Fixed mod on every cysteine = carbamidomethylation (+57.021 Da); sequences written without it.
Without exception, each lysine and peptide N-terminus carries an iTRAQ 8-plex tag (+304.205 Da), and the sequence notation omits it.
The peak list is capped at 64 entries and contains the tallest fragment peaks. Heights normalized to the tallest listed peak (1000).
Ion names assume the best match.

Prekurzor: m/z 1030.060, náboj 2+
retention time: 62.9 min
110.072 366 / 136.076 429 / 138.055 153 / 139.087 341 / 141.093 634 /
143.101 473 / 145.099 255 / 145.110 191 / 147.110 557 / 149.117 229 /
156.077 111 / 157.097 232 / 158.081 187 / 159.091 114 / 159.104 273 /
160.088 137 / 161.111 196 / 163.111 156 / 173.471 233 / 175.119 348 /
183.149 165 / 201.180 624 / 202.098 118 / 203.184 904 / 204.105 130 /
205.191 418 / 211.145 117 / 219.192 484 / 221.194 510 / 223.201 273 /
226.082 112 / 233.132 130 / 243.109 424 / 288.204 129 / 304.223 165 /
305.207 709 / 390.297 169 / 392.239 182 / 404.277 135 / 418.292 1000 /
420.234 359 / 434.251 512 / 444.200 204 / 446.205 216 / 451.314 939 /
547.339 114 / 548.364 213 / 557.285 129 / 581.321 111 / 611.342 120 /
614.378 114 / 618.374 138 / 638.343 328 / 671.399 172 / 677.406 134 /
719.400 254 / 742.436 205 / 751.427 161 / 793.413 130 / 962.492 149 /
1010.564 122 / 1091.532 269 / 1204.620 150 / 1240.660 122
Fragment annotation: b1 = 418.292; y1 = 451.314; imm. Y = 136.076; b6 = 1091.532; b3 = 719.400; y4 = 742.436; y3 = 671.399; a1 = 390.297; b7 = 1204.620; b5 = 962.492; imm. W = 159.091; y2 = 614.378
ID: IWDNEELLAGYK - near certain
PTMs: only the fixed ones | Molecular formula: C81[13C]14H147N21[15N]2O27 | Intensity explained: 22% | Cleavages seen: 9 of 11 | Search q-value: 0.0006 | Observed mass: 2058.105 Da | Residues the ladder does not order: W2-D3, N4-E5

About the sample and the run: The sample was sourced from Sus scrofa domesticus. Sample details: run type: fraction series; strain: Duroc x Landrace x Large White crossbred; material: longissimus dorsi skeletal muscle; multiplexed diets: control (1.31% lysine), lysine deficiency (0.83% lysine), lysine rescue, pooled reference; fraction: 14. The digest was prepared with trypsin. Which instrument and fragmentation? Orbitrap Fusion and HCD.